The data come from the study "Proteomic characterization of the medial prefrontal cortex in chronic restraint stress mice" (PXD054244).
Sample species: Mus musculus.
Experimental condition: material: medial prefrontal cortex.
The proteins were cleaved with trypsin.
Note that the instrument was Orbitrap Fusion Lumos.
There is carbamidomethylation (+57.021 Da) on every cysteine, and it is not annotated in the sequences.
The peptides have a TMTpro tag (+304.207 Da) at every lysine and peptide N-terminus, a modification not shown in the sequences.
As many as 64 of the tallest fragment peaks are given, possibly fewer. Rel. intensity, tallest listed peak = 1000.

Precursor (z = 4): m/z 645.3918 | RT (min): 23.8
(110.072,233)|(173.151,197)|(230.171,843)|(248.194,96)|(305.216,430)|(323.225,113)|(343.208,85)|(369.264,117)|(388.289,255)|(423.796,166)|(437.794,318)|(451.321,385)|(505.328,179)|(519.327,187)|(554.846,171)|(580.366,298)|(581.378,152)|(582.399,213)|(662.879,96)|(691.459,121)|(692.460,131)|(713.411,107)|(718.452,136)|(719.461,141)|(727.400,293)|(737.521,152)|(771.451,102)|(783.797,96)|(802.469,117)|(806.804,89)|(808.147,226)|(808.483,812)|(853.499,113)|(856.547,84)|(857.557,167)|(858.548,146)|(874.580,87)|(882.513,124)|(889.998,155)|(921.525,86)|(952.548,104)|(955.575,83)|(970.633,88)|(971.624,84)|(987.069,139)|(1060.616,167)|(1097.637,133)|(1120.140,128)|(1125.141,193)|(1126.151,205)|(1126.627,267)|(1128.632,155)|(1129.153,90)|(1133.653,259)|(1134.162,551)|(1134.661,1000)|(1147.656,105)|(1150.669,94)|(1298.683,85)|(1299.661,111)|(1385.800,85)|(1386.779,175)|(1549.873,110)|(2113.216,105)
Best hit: KHYASEEIKEK
How sure: near certain
Modifications: only the fixed ones | Elemental formula: C92[13C]28H196N20[15N]8O32 | Calculated mass: 2577.5273 Da | Species: Mus musculus | Order not fixed by the main ion series: S5-E6, I8-K9
Assignments:
- cleaved tag, 305.216
- y1+, 451.321
- b2++, 437.794
- y2+, 580.366
- b7++, 727.400
- H immonium, 110.072
- b3++, 519.327
- b4++, 554.846
- b2-NH3+, 857.557
- b1+, 737.521
- b1++, 369.264
- b8-NH3+, 1549.873
- y8++, 771.451
- b6++, 662.879
- b2+, 874.580
- y10++, 921.525